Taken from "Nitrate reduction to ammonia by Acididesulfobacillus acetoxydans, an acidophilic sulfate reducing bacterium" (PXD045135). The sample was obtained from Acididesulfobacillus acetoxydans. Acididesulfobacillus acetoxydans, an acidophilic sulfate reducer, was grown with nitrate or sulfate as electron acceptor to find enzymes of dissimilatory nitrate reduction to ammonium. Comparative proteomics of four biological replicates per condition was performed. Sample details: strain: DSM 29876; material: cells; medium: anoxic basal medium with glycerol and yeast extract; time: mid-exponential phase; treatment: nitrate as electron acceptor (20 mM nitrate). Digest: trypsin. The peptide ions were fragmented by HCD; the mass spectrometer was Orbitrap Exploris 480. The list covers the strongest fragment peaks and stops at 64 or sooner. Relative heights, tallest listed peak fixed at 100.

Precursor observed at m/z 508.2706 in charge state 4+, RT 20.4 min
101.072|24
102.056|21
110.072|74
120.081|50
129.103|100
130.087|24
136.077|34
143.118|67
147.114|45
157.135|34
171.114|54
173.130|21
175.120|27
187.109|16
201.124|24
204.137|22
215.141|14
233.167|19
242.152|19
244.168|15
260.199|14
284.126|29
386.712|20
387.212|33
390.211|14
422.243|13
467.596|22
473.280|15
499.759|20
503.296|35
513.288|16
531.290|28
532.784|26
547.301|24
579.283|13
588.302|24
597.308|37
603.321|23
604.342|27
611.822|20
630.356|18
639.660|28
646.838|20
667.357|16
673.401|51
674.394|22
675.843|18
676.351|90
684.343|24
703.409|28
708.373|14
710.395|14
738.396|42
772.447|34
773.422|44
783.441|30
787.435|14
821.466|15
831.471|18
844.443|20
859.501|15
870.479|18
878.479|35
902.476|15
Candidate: LQRDPGAVEGSHTFIFAGK
Reliability: 99%
Alternatives: none found
PTMs: none
Calculated mass: 2029.0381 Da
Intensity explained: 37%
Organism: Acididesulfobacillus acetoxydans
Neutral mass: 2029.053 Da
Residues whose order the peaks leave open: R3-D4, P5-G6, G10-H12, T13-I15, F16-A17
Fragment annotation:
- Q immonium, 101.072
- E immonium, 102.056
- H immonium, 110.072
- F immonium, 120.081
- y1-H2O, 129.103
- y1-NH3, 130.087
- y1, 147.114
- y2-NH3, 187.109
- y2, 204.137
- b2, 242.152
- y4, 422.243
- b4, 513.288
- y10++, 532.784
- y11-H2O++, 588.302
- y11++, 597.308
- y18+++, 639.660
- y12++, 646.838
- b6, 667.357
- a7, 710.395
- b7, 738.396
- y7, 783.441